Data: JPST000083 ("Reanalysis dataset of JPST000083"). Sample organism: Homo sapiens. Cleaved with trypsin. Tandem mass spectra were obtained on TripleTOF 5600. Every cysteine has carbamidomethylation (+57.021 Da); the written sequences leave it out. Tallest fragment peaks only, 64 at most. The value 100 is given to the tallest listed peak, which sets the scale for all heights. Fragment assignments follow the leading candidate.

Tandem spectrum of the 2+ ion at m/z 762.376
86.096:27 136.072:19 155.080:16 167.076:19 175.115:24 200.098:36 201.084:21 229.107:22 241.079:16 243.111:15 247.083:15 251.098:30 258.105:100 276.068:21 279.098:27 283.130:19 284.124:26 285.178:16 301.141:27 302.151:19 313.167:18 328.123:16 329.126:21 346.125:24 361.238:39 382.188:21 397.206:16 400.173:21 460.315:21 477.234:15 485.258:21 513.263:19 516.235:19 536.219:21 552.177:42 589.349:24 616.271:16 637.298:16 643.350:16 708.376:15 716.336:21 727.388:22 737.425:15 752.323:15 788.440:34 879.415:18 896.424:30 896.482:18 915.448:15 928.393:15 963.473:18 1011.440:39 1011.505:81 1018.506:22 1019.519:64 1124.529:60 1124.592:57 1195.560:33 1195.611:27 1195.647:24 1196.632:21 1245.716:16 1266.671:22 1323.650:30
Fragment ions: y3 = 361.238; y4 = 460.315; y5 = 589.349; y10 = 1195.611; y12 = 1323.650; b2 = 201.084; b3 = 258.105; b5 = 400.173; b6 = 513.263; y7-NH3 = 879.415; immonium L/I = 86.096
Leading candidate: AEGAALDCFEVTLK, 0.99
Molecular formula: C66H106N16O23S | Monoisotopic mass: 1522.7337 Da | Source protein: Spindlin interactor and repressor of chromatin-binding protein (SPINDOC, Q9BUA3) | Measured neutral mass: 1522.737 Da